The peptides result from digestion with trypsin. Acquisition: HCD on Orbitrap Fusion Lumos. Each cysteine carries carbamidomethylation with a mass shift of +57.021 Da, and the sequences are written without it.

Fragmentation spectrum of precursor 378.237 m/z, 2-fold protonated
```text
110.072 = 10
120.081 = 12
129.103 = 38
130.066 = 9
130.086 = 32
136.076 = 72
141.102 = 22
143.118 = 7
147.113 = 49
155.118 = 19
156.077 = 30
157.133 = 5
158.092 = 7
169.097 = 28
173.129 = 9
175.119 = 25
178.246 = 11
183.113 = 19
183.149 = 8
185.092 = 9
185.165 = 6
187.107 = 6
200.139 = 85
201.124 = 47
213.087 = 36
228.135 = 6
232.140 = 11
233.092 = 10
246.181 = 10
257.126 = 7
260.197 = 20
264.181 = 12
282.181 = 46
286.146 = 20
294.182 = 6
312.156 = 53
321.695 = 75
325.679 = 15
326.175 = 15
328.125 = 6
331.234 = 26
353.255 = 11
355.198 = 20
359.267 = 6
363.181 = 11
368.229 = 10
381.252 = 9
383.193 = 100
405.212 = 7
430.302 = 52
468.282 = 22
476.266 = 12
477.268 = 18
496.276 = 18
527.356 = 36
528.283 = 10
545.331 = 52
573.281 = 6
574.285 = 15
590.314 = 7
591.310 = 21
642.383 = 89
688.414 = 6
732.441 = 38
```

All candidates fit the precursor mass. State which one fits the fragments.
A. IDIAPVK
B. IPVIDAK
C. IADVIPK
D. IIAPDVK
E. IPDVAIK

Answer: E
Series b and y, matched ions: 6 for A, 4 for B, 3 for C, 4 for D and 9 for E.

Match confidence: 99%
Peak assignments:
mz,ion
147.113,y_1 +K
260.197,y_2 +I
331.234,y_3 +A
430.302,y_4 +V
545.331,y_5 +D
642.383,y_6 +P
321.695,y_6²⁺
326.175,b_3 +IPD
496.276,b_5 +VA
129.103,y_1-H2O
130.086,y_1-NH3
183.149,a_2
468.282,a_5
312.156,internal-PDV
383.193,internal-PDVA